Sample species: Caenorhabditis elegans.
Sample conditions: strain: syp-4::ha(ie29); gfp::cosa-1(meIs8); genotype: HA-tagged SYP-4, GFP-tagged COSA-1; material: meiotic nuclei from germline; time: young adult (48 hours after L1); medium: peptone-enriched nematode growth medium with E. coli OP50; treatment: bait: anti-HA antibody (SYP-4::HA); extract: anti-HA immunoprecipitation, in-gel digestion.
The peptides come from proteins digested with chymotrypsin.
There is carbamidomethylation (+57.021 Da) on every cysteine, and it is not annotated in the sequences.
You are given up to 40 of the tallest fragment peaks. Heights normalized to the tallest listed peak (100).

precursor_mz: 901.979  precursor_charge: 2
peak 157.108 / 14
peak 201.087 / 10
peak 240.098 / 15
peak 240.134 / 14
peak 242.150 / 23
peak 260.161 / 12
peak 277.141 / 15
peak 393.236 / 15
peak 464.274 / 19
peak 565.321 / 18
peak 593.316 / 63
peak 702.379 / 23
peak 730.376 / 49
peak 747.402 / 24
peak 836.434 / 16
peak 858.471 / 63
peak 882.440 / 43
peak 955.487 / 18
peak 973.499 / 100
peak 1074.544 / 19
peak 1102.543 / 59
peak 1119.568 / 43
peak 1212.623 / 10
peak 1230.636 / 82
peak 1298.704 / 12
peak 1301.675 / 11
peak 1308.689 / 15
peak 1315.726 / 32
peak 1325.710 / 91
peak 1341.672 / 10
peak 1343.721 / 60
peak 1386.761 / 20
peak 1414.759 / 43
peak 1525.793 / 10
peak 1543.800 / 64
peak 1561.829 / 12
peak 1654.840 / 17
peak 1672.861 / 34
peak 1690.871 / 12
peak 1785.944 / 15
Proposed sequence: RHVAEHKDEKIAEQL
Assignment confidence: secure
Alternatives: none
Theoretical neutral mass: 1801.9435 Da; Explained intensity: 78%; Order taken from the database: R1-V3
Interpreted peaks: 201.087 -> int. AE; 242.150 -> y2-H2O+; 260.161 -> y2+; 277.141 -> b2-NH3+; 393.236 -> b3+; 464.274 -> b4+; 565.321 -> a5+; 593.316 -> b5+; 702.379 -> a6+; 730.376 -> b6+; 836.434 -> b14++; 858.471 -> b7+; 955.487 -> b8-H2O+; 973.499 -> b8+; 1074.544 -> a9+; 1102.543 -> b9+; 1212.623 -> b10-H2O+; 1230.636 -> b10+; 1315.726 -> a11+; 1325.710 -> b11-H2O+; 1343.721 -> b11+; 1386.761 -> a12+; 1414.759 -> b12+; 1525.793 -> b13-H2O+; 1543.800 -> b13+; 1654.840 -> b14-NH3+